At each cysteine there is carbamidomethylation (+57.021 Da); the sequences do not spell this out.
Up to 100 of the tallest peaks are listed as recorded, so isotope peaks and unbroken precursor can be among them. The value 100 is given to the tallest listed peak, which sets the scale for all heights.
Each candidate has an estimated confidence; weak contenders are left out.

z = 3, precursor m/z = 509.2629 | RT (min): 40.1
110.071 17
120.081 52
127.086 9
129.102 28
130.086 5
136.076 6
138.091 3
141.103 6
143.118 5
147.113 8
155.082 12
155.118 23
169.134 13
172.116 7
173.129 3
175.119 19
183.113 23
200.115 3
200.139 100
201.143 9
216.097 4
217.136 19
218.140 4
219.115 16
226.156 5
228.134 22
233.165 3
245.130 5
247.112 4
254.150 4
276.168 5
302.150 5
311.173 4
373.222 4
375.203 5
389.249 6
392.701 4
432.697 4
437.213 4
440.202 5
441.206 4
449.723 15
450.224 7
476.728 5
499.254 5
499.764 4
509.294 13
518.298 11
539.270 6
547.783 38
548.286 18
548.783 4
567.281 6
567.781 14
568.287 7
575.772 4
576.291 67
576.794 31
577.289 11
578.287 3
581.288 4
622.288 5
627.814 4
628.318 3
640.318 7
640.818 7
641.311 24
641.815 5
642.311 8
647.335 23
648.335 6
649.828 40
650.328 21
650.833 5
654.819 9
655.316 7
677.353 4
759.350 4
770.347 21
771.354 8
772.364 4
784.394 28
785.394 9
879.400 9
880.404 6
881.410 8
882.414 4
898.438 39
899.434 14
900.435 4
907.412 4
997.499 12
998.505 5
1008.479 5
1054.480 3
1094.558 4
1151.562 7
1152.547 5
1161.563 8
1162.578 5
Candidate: NLFGPVNHEELTR, very high
PTMs: none
Error: -1.1 ppm
Bond coverage: 11 of 12
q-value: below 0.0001
From protein: Cyclin-dependent kinase inhibitor 1B (Cdkn1b, P46414)
Protein's organism: Mus musculus
Interpreted peaks:
ion	m/z
imm(H)	110.071
imm(F)	120.081
GP-CO internal	127.086
GP internal	155.082
y1	175.119
a2	200.139
a2 isotope	201.143
b2	228.134
GPV internal	254.150
y2	276.168
FGP internal	302.150
PVN internal	311.173
b3	375.203
y3	389.249
y6++	392.701
y7++	449.723
y7++ isotope	450.224
y8++	499.254
y4	518.298
y9-NH3++	539.270
y9++	547.783
y9++ isotope	548.286
y9++ 2nd isotope	548.783
y10-H2O++	567.281
y10-NH3++	567.781
y10-NH3++ isotope	568.287
y10++	576.291
y10++ isotope	576.794
y11-H2O++	640.818
y11-NH3++	641.311
y11-NH3++ isotope	641.815
y11-NH3++ 2nd isotope	642.311
y5	647.335
y5 isotope	648.335
y11++	649.828
y11++ isotope	650.328
y11++ 2nd isotope	650.833
y6	784.394
y6 isotope	785.394
y7-NH3	881.410
y7-NH3 isotope	882.414
y7	898.438
y7 isotope	899.434
y7 2nd isotope	900.435
y8	997.499
y8 isotope	998.505
b9	1008.479
y9	1094.558

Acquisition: Species listed for the study: Homo sapiens and Mus musculus. Sample conditions: strain: C57BL/6; material: cerebellum; genotype: Sacs knockout; extract: whole tissue lysate (8 M urea); method: Orbitrap Exploris 480. enzyme=trypsin. Ions fragmented via HCD.